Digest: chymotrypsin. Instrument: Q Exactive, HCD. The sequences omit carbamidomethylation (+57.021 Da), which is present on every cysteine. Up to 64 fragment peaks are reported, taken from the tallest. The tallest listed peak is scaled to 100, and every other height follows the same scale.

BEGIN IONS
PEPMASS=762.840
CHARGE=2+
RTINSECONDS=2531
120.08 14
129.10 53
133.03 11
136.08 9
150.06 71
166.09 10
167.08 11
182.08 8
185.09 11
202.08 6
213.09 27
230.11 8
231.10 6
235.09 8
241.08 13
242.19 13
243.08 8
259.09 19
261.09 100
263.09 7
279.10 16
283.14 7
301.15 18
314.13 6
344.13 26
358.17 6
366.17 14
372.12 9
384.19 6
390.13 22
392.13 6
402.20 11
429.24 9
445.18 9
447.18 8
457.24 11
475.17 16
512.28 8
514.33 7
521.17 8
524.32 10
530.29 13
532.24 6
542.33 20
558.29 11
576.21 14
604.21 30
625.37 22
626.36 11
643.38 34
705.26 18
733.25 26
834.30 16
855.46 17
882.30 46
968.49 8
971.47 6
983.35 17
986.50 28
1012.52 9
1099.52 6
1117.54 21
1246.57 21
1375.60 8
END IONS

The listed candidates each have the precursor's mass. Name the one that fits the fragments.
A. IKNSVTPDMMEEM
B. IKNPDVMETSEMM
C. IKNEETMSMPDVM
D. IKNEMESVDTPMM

Which one? A, IKNSVTPDMMEEM. Looking at matched b and y ions, we get 11 for A, 3 for B, 3 for C and 3 for D.

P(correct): 0.99
Peak annotations:
  150.06 y1
  185.09 int PD-CO
  202.08 int NS
  213.09 int PD
  231.10 int EE-CO
  235.09 int MM-CO
  241.08 int EE-H2O
  242.19 b2
  259.09 int EE
  261.09 y2-H2O
  263.09 int MM
  279.10 y2
  283.14 int NSV-H2O
  301.15 int NSV
  314.13 int TPD
  344.13 int PDM
  390.13 y3-H2O
  392.13 int MME
  402.20 int NSVT
  429.24 int KNSV
  445.18 int TPDM
  475.17 int PDMM
  514.33 a5
  521.17 y4-H2O
  524.32 b5-H2O
  542.33 b5
  604.21 int PDMME
  625.37 b6-H2O
  643.38 b6
  733.25 int PDMMEE
  855.46 b8
  882.30 y7
  968.49 b9-H2O
  983.35 y8
  986.50 b9
  1099.52 b10-H2O
  1117.54 b10
  1246.57 b11